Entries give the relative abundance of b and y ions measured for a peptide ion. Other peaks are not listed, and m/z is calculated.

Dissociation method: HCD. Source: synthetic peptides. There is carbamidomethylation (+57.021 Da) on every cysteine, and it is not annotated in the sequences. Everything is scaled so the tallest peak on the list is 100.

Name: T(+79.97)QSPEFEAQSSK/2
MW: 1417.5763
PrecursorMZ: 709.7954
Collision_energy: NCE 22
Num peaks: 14
147.11 2 y1
234.14 4 y2
310.08 24 b2
321.18 9 y3
397.11 24 b3
449.24 5 y4
511.74 12 y9(2+)
520.27 9 y5
555.26 12 y10(2+)
649.32 6 y6
796.38 5 y7
1022.48 100 y9
1098.41 2 b9
1109.51 39 y10

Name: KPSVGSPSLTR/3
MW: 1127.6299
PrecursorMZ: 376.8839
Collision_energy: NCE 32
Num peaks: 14
157.10 12 b3(2+)
175.12 21 y1
226.15 14 b2
276.17 26 y2
287.17 28 y5(2+)
313.19 9 b3
389.25 43 y3
412.26 5 b4
469.28 20 b5
476.28 100 y4
556.31 41 b6
573.34 33 y5
717.39 2 y7
740.39 2 b8

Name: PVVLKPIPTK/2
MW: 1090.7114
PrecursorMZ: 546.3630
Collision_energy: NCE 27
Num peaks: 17
147.11 41 y1
197.13 80 b2
248.16 8 y2
296.20 48 b3
345.21 44 y3
409.28 17 b4
422.79 4 b8(2+)
448.30 45 y8(2+)
497.84 24 y9(2+)
537.38 16 b5
555.35 41 y5
683.45 31 y6
747.51 19 b7
796.53 47 y7
895.60 100 y8
945.61 7 b9
994.67 10 y9

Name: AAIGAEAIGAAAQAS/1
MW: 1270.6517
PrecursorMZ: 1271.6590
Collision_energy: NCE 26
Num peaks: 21
305.15 4 y3
313.19 5 b4
376.18 2 y4
384.22 13 b5
447.22 2 y5
513.27 30 b6
518.26 2 y6
575.28 17 y7
584.30 100 b7
688.36 18 y8
697.39 57 b8
754.41 34 b9
759.40 7 y9
825.45 56 b10
888.44 3 y10
896.48 53 b11
967.52 34 b12
1016.50 2 y12
1095.58 19 b13
1129.58 2 y13
1166.62 25 b14

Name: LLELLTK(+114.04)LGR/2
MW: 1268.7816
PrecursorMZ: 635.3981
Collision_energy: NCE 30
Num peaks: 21
175.12 6 y1
227.18 59 b2
232.14 20 y2
344.71 3 y5(2+)
345.22 24 y3
356.22 63 b3
401.25 6 y6(2+)
457.79 6 y7(2+)
469.30 26 b4
522.31 12 y8(2+)
578.86 13 y9(2+)
582.39 6 b5
587.36 27 y4
683.43 4 b6
688.41 100 y5
801.49 82 y6
914.58 61 y7
925.57 4 b7
1038.66 3 b8
1043.62 90 y8
1156.70 6 y9

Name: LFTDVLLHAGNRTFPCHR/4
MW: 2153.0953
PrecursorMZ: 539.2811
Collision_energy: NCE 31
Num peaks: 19
175.12 16 y1
261.16 18 b2
451.55 23 y11(3+)
489.25 10 y12(3+)
526.94 11 y13(3+)
559.96 18 y14(3+)
569.26 6 y4
572.78 17 y9(2+)
576.30 2 b5
598.31 14 y15(3+)
608.29 50 y10(2+)
631.99 60 y16(3+)
676.82 100 y11(2+)
681.01 15 y17(3+)
733.37 78 y12(2+)
789.91 52 y13(2+)
839.44 21 y14(2+)
896.95 22 y15(2+)
947.48 7 y16(2+)